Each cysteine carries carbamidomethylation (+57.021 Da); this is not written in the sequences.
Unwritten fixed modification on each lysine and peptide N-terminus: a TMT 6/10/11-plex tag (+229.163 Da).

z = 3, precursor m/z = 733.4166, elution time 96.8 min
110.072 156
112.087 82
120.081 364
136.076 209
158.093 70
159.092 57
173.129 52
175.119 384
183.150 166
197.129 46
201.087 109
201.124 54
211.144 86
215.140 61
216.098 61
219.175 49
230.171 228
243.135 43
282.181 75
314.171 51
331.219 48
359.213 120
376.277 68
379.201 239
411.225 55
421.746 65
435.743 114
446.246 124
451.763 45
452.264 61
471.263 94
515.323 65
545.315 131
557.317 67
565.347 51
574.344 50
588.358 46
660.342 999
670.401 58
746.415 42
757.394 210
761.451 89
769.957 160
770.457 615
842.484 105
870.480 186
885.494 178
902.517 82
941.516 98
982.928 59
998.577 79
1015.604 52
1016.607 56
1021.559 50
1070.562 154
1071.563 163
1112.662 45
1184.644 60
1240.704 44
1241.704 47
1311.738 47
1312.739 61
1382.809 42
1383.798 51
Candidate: ESVDPIAELLSQLSGVRR (confidence 0.99)
Mods: only the fixed ones
Monoisotopic mass: 2197.2269 Da
Precursor mass error: +0.5 ppm
Share of listed intensity explained: 64%
Protein's organism: Drosophila melanogaster
Observed mass: 2197.228 Da
Annotated peaks:
110.072 156 none
112.087 82 imm(R-NH3)
120.081 364 none
136.076 209 none
158.093 70 y1-NH3
159.092 57 none
173.129 52 LS-CO internal
175.119 384 y1
183.150 166 PI-CO internal
197.129 46 none
201.087 109 AE internal
201.124 54 LS internal
211.144 86 PI internal
215.140 61 EL-CO internal
216.098 61 SQ internal
219.175 49 none
230.171 228 cleaved tag
243.135 43 EL internal
282.181 75 PIA internal
314.171 51 IAE internal
331.219 48 y2
359.213 120 b1
376.277 68 none
379.201 239 none
411.225 55 PIAE internal
421.746 65 none
435.743 114 none
446.246 124 b2
451.763 45 y8++
452.264 61 none
471.263 94 none
515.323 65 none
545.315 131 b3
557.317 67 y5-NH3
565.347 51 none
574.344 50 y5
588.358 46 none
660.342 999 b4
670.401 58 y6-NH3
746.415 42 none
757.394 210 b5
761.451 89 none
769.957 160 y14++
770.457 615 none
842.484 105 a6
870.480 186 b6
885.494 178 y8-NH3
902.517 82 y8
941.516 98 b7
982.928 59 none
998.577 79 y9-NH3
1015.604 52 y9
1016.607 56 y9 isotope
1021.559 50 none
1070.562 154 b8
1071.563 163 b8 isotope
1112.662 45 none
1184.644 60 none
1240.704 44 y11-NH3
1241.704 47 y11-NH3 isotope
1311.738 47 y12-NH3
1312.739 61 y12-NH3 isotope
1382.809 42 none
1383.798 51 none

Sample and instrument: Source organism: Drosophila melanogaster. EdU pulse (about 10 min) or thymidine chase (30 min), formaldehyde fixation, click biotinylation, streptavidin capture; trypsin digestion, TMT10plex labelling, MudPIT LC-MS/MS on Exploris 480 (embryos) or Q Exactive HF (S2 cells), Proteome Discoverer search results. Sample details: extract: iPOND streptavidin pull-down of EdU-labelled nascent chromatin; multiplexed conditions: EdU pulse and thymidine chase replicates. The digesting enzyme was trypsin. Ion dissociation was performed by HCD.